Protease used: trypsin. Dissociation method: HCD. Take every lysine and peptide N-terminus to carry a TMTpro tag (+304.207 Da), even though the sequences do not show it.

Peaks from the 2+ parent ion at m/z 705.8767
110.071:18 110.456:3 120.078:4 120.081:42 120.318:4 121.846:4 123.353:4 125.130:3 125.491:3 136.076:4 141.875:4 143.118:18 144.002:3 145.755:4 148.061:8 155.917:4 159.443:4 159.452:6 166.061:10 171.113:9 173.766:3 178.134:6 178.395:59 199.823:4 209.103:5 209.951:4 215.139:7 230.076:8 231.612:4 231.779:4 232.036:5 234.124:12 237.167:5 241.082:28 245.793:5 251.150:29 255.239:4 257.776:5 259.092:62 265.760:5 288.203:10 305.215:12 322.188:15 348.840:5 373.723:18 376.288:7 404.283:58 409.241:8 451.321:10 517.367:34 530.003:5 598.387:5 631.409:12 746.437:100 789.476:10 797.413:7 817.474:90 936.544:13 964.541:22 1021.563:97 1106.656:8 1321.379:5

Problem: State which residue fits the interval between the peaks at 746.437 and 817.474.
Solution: Between the peaks lies a gap of 71.037, matching alanine (A), for which the residue mass is 71.037.

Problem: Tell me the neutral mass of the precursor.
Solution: 1409.739 Da, found by subtracting 1.00728 from the m/z and multiplying the difference by 2.

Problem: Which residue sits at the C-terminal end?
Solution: E = glutamate.

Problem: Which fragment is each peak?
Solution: 148.061 y1+ | 404.283 b1+ | 517.367 b2+ | 631.409 b3+ | 746.437 b4+ | 817.474 b5+ | 964.541 b6+ | 1021.563 b7+ | 259.092 y2-H2O+ | 376.288 a1+ | 789.476 a5+ | 936.544 a6+ | 143.118 GI-CO internal | 171.113 GI internal | 230.076 ND internal | 120.081 immonium F | 305.215 whole tag

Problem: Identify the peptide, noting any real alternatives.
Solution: VINDAFGIEE
Match probability: 0.99
Lower-ranked matches: none